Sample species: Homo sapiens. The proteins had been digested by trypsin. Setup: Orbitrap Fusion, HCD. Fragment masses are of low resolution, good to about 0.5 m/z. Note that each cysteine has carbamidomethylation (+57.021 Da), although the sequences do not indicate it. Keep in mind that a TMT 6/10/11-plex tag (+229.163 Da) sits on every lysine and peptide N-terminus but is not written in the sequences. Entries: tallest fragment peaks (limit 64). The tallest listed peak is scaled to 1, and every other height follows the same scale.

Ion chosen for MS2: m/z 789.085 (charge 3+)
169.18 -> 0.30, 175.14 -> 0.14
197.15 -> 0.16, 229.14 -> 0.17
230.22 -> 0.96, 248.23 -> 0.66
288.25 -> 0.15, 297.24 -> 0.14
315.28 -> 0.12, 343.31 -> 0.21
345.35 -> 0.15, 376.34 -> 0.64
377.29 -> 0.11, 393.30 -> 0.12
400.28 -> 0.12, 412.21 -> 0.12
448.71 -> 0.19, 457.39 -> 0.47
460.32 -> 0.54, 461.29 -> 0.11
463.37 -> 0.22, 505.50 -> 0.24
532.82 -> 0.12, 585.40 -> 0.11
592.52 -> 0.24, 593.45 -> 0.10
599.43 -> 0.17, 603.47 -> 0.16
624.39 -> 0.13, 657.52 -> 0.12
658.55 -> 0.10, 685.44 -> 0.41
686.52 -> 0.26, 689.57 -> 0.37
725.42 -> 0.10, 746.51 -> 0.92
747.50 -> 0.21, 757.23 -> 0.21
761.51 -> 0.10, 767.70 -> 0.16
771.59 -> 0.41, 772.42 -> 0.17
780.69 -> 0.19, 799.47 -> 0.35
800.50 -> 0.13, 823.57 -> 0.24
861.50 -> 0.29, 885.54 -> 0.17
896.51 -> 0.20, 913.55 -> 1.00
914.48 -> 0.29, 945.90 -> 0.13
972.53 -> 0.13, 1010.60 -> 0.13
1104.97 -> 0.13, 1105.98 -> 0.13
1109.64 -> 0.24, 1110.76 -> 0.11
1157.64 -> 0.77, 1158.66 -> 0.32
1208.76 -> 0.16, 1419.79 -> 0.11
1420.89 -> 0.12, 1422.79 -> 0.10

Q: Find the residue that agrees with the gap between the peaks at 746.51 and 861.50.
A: The difference is 114.99, which corresponds to aspartate (D), residue mass 115.03.

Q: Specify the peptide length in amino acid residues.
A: Length: 18 residues.

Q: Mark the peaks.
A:
| m/z | ion |
|---|---|
| 376.34 | y(1) +K |
| 505.50 | y(2) +E |
| 592.52 | y(3) +S |
| 345.35 | y(4)^2+ +P |
| 746.51 | y(5) +G |
| 861.50 | y(6) +D |
| 1157.64 | y(9) +PAQ |
| 460.32 | b(2) +TE |
| 685.44 | b(4) +PQ |
| 799.47 | b(5) +N |
| 913.55 | b(6) +N |
| 457.39 | b(6)^2+ |
| 1010.60 | b(7) +P |
| 1109.64 | b(8) +V |
| 1208.76 | b(9) +V |
| 972.53 | y(7)-NH3 |
| 885.54 | a(6) |
| 377.29 | y(1) M+1 |
| 461.29 | b(2) M+1 |
| 593.45 | y(3) M+1 |
| 747.50 | y(5) M+1 |
| 800.50 | b(5) M+1 |
| 914.48 | b(6) M+1 |
| 1110.76 | b(8) M+1 |
| 1158.66 | y(9) M+1 |

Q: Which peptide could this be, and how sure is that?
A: TEPQNNPVVPAQDGPSEK
Confidence in the match: 99%